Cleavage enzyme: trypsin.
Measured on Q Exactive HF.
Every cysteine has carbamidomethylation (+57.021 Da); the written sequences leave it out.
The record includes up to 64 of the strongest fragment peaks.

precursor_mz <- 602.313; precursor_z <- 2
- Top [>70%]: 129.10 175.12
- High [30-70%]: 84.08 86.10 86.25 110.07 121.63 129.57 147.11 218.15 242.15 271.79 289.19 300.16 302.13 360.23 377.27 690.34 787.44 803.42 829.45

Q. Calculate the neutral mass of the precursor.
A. 1202.611 Da, calculated as (m/z − 1.00728) × 2.

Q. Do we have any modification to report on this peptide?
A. No, nothing to report.

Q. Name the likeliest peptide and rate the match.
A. VSDVIEQSGAAK
Confidence in the match: 99%

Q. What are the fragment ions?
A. [(84.08, "imm. K-NH3"), (86.10, "imm. L/I"), (129.10, "y_1-H2O"), (147.11, "y_1"), (218.15, "y_2"), (289.19, "y_3"), (302.13, "b_3"), (690.34, "y_7"), (803.42, "y_8")]

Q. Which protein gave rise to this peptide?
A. Peptide hydrolase (ASPBRDRAFT_113467, A0A1L9UYU7), residues 146 to 157.

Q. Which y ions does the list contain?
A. y1, y2, y3, y7 and y8.

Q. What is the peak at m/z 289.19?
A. The ion y_3 gives the peak at m/z 289.19; it corresponds to the last 3 residues (AAK), charge 1+.

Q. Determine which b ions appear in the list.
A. b3.